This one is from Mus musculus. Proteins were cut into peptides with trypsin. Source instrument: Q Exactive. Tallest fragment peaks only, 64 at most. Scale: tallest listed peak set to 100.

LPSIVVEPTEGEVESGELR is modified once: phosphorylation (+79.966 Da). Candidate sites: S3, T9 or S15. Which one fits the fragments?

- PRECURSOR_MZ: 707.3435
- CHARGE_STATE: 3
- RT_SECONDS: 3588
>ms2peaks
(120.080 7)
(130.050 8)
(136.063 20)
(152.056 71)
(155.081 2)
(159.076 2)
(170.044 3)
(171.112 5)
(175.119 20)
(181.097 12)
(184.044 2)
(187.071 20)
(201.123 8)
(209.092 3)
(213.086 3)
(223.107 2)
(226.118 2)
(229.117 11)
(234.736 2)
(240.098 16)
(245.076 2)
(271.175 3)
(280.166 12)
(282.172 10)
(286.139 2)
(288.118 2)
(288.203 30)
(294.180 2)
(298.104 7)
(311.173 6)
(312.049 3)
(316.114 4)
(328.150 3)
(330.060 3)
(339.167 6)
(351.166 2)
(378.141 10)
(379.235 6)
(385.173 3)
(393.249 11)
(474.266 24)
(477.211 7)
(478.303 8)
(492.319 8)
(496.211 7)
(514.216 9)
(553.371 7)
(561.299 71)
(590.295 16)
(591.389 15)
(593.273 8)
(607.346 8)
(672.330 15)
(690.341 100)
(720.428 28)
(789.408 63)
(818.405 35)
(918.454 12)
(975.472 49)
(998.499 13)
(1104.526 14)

The modification is placed on S3, which gives LPS[Phospho]IVVEPTEGEVESGELR. Supporting ion data: b3 at 378.141, b5 at 590.295 and b7 at 818.405. Fit: S3, not T9. A modification at S3 accounts for y5 at 561.299, y6 at 690.341 and y7 at 789.408, whereas one at S15 does not.

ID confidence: almost certain
Matched peaks: internal EG-28 = 159.076 | y1 = 175.119 | internal EG = 187.071 | internal VE-28 = 201.123 | internal VE = 229.117 | y2-17 = 271.175 | b3-98 = 280.166 | internal GEV = 286.139 | internal TEG = 288.118 | y2 = 288.203 | internal EGE-18 = 298.104 | internal EGE = 316.114 | internal EPT = 328.150 | b3 = 378.141 | internal PTEG = 385.173 | b4-98 = 393.249 | y4 = 474.266 | internal PS[Phospho]IV = 477.211 | b5-98 = 492.319 | internal PTEGE = 514.216 | y5 = 561.299 | b5 = 590.295 | b6-98 = 591.389 | y6-18 = 672.330 | y6 = 690.341 | b7-98 = 720.428 | y7 = 789.408 | b7 = 818.405 | y8 = 918.454 | y9 = 975.472 | b9-18 = 998.499